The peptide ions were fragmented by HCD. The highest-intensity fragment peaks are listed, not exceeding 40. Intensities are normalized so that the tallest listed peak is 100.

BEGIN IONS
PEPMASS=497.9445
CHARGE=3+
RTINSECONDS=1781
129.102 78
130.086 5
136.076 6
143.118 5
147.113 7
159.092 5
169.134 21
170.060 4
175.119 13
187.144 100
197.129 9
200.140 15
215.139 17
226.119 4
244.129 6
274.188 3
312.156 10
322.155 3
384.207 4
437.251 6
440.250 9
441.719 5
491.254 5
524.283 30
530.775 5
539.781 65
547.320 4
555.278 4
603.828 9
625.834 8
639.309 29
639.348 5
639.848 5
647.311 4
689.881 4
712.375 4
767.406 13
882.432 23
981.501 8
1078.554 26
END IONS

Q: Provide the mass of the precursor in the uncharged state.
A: Neutral mass = 3 × (m/z − 1.00728) = 1490.812 Da.

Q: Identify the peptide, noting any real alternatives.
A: TLAKPVDKDSYVR - 99%

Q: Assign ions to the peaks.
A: y1 at 175.119 | y2 at 274.188 | y3 at 437.251 | y4 at 524.283 | y5 at 639.309 | y6 at 767.406 | y6^2 at 384.207 | y7 at 882.432 | y7^2 at 441.719 | y8 at 981.501 | y8^2 at 491.254 | y9 at 1078.554 | y9^2 at 539.781 | y10^2 at 603.828 | y11^2 at 639.348 | b2 at 215.139 | y9-H2O^2 at 530.775 | b2-H2O at 197.129 | a2 at 187.144 | int(AK) at 200.140 | int(DK) at 244.129 | int(PVD) at 312.156 | int(KPVD) at 440.250 | int(PVDKD) at 555.278 | imm Y at 136.076 | y11^2 M+1 at 639.848

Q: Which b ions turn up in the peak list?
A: b2.

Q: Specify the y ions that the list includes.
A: y1, y2, y3, y4, y5, y6, y7, y8, y9, y10 and y11.